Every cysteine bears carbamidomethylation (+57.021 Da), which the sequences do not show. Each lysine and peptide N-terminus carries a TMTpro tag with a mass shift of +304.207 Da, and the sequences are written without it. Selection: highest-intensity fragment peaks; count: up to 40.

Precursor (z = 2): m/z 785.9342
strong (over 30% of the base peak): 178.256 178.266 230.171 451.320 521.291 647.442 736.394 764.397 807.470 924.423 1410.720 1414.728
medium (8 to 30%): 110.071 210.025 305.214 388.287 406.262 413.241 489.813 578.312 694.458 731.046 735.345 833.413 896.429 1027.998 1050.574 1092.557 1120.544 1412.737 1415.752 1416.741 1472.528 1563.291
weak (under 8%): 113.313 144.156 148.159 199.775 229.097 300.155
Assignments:
451.32	y1
647.44	y3
807.47	y4
1050.57	y6
406.26	b1
521.29	b2
578.31	b3
764.40	b4
924.42	b5
1120.54	b7
736.39	a4
896.43	a5
305.21	tag ion
Candidate: TDGWCPVK 0.99
Modified residues: only the fixed ones | Precursor mass error: +4.3 ppm | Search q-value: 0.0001 | Source protein: Lipid droplet-associated hydrolase (Ldah, Q8BVA5) | Protein positions: 271-278 | Organism: Mus musculus | Neutral mass: 1569.854 Da | Stretches of unproven order: P6-V7

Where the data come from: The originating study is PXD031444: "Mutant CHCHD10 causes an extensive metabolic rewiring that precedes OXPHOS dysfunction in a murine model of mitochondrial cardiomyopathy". Sample organism: Mus musculus. Proteins were proteolysed with trypsin. Recorded with HCD fragmentation (instrument: Orbitrap Fusion Lumos).